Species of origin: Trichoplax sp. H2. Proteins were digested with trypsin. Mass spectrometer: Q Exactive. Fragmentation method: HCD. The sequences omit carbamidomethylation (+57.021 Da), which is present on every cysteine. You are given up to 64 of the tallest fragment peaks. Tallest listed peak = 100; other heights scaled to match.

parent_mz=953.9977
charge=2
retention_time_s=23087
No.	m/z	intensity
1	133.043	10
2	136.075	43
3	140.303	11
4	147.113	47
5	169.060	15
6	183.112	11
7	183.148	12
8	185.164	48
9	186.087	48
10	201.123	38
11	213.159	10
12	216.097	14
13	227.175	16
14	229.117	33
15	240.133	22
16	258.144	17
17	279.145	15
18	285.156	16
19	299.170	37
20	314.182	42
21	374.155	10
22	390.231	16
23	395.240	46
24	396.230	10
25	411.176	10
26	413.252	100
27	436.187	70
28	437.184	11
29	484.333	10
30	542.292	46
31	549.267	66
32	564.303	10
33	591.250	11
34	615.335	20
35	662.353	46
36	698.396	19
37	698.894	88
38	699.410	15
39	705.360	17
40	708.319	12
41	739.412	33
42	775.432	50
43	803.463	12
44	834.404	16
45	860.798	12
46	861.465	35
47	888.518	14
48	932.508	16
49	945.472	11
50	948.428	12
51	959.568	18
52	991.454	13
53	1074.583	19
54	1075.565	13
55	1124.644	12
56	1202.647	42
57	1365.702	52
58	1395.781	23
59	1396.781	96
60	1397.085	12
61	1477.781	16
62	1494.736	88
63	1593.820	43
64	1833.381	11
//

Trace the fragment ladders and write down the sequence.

With a charge of 2+, the precursor at m/z 953.9977 amounts to 1905.981 Da as a neutral molecule.

y ions read from the C-terminal end; the starting point is water plus a proton (19.018):
y1 147.113: +128.095 = K
y3 436.187: +289.074 = perhaps C(+57.02) + E (order unknown)
y4 549.267: +113.080 = L/I
y5 662.353: +113.086 = L/I
y6 775.432: +113.079 = L/I
y7 888.518: +113.086 = L/I
y8 959.568: +71.050 = A
y9 1074.583: +115.015 = D
y10 1202.647: +128.064 = Q
y11 1365.702: +163.055 = Y
y12 1494.736: +129.034 = E
y13 1593.820: +99.084 = V
What is left from the last y ion to MH+: 313.17 = a gap (residues unknown)

b series, read from the N-terminus, beginning at a proton (1.007):
b2 186.087: +185.080 = perhaps A + N, or G + Q (order unknown)
b3 314.182: +128.095 = K
b4 413.252: +99.070 = V
b5 542.292: +129.040 = E
b6 705.360: +163.068 = Y
b8 948.428: +243.068 = perhaps D + Q, or E + N (order unknown)

These singly charged ions give only part of the sequence: (185.080 Da)KVEYQDALLLL(289.074 Da)K. L = Leu or Ile.

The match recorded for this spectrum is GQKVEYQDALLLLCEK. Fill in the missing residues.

GQ weighs 185.080, for the gap of 185.080.
C(+57.02)E weighs 289.073, for the gap of 289.074.
Peptide mass: 1905.987 Da (calculated).

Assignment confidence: 99%
Annotation: 133.04: imm(C(cam)); 136.08: imm(Y); 147.11: y1; 169.06: b2-NH3; 186.09: b2; 201.12: internal VE-CO; 227.18: internal LL; 229.12: internal VE; 258.14: y2-H2O; 314.18: b3; 395.24: b4-H2O; 396.23: b4-NH3; 413.25: b4; 436.19: y3; 542.29: b5; 549.27: y4; 662.35: y5; 705.36: b6; 775.43: y6; 861.47: y14++; 888.52: y7; 945.47: prec-NH3++; 948.43: b8; 959.57: y8; 1074.58: y9; 1202.65: y10; 1365.70: y11; 1494.74: y12; 1593.82: y13